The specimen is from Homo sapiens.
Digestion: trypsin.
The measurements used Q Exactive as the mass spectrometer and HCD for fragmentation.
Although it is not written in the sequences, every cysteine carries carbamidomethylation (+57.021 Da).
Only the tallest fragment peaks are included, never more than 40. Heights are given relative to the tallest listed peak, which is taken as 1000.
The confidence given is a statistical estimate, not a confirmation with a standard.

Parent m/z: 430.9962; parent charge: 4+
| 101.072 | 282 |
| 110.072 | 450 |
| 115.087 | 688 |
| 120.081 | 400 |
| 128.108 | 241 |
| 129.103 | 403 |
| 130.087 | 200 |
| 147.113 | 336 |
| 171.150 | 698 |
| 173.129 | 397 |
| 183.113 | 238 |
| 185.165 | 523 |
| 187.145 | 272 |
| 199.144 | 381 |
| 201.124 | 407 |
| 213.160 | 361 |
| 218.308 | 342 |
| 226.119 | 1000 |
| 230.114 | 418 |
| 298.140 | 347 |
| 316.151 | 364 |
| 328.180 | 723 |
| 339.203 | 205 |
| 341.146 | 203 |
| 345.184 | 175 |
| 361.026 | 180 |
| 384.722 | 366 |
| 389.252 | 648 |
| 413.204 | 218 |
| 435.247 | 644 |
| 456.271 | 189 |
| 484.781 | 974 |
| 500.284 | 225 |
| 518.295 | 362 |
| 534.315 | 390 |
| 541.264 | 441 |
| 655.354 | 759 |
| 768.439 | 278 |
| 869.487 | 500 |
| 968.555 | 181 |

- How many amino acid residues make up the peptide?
  Its length is 14 residues.

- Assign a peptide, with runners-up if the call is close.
  VTDPQLVVTLHEK(+114.04)K (confidence 99%)

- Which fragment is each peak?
  226.119	PQ internal
484.781	y7^2
655.354	y4
328.180	y4^2
171.150	VV-CO internal
389.252	y2
435.247	y6^2
185.165	LV-CO internal
869.487	y6
110.072	imm H
541.264	b5
201.124	b2
129.103	y1-H2O
173.129	a2
534.315	y8^2
199.144	VV internal
384.722	y5^2
316.151	b3
518.295	y3
213.160	LV internal
298.140	b3-H2O
147.113	y1
101.072	imm Q
768.439	y5
183.113	b2-H2O
500.284	y3-H2O
413.204	b4
339.203	PQL internal
341.146	DPQ internal
130.087	y1-NH3
968.555	y7